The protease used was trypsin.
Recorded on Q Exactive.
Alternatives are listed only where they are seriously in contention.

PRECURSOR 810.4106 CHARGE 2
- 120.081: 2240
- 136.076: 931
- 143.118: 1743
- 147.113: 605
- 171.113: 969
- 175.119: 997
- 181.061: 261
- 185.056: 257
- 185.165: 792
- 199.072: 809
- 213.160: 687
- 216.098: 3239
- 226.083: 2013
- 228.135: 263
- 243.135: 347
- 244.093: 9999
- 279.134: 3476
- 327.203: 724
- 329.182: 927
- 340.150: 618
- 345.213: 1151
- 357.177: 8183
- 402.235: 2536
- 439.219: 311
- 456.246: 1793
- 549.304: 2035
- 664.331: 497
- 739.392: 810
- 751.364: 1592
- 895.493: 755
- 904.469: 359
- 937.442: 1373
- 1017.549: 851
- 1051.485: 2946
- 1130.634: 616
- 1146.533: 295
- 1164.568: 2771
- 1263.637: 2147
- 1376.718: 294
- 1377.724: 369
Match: NEIVINWSDFGPTK
Confidence: 0.99
Alternatives: -
PTMs: none
Cleavages seen: 11 of 13
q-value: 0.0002
Precursor neutral mass: 1618.807 Da
Fragment ions: 120.08 -> imm. F, 147.11 -> y1, 185.17 -> int IV-CO, 213.16 -> int IV, 216.10 -> a2, 226.08 -> b2-H2O, 228.14 -> int IN, 243.14 -> int EI, 244.09 -> b2, 327.20 -> y3-H2O, 329.18 -> a3, 340.15 -> b3-NH3, 345.21 -> y3, 357.18 -> b3, 402.24 -> y4, 439.22 -> b4-NH3, 456.25 -> b4, 549.30 -> y5, 664.33 -> y6, 751.36 -> y7, 937.44 -> y8, 1051.49 -> y9, 1164.57 -> y10, 1263.64 -> y11, 1376.72 -> y12, 1377.72 -> y12 iso1